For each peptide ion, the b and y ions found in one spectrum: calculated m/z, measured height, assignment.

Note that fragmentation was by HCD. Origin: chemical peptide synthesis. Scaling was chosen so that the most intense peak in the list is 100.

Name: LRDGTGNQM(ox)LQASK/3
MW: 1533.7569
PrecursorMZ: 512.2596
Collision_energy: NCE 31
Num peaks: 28
147.113 25 y1
234.145 48 y2
270.192 11 b2
273.666 2 y5²⁺
300.659 2 b6²⁺
305.182 69 y3
347.184 5 y6²⁺
357.680 22 b7²⁺
385.219 6 b3
411.213 8 y7²⁺
421.709 33 b8²⁺
433.241 50 y4
468.234 5 y8²⁺
495.227 26 b9²⁺
543.289 28 b5
546.325 100 y5
551.769 6 b10²⁺
575.780 2 y11²⁺
600.310 55 b6
615.798 2 b11²⁺
651.317 2 b12²⁺
693.360 52 y6
711.344 2 y13²⁺
714.353 68 b7
821.419 12 y7
842.411 23 b8
989.447 9 b9
1102.531 3 b10

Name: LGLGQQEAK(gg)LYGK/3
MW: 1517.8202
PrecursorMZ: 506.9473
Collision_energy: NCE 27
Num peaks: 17
147.113 17 y1
171.113 25 b2
204.134 27 y2
284.197 5 b3
367.198 28 y3
480.282 27 y4
525.783 6 y8²⁺
589.812 11 y9²⁺
597.336 7 b6
618.323 56 y10²⁺
674.865 42 y11²⁺
703.375 100 y12²⁺
722.420 20 y5
726.378 7 b7
793.457 26 y6
922.499 24 y7
1050.558 14 y8

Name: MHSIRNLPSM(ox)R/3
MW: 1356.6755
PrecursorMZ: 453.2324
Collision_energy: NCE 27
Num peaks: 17
175.119 4 y1
253.623 4 y4²⁺
269.107 44 b2
313.166 2 b5²⁺
356.139 3 b3
370.187 6 b6²⁺
409.186 1 y3
426.729 8 b7²⁺
445.237 3 y7²⁺
501.779 8 y8²⁺
506.239 16 y4
545.295 100 y9²⁺
613.825 42 y10²⁺
619.323 1 y5
733.366 1 y6
739.367 2 b6
852.451 2 b7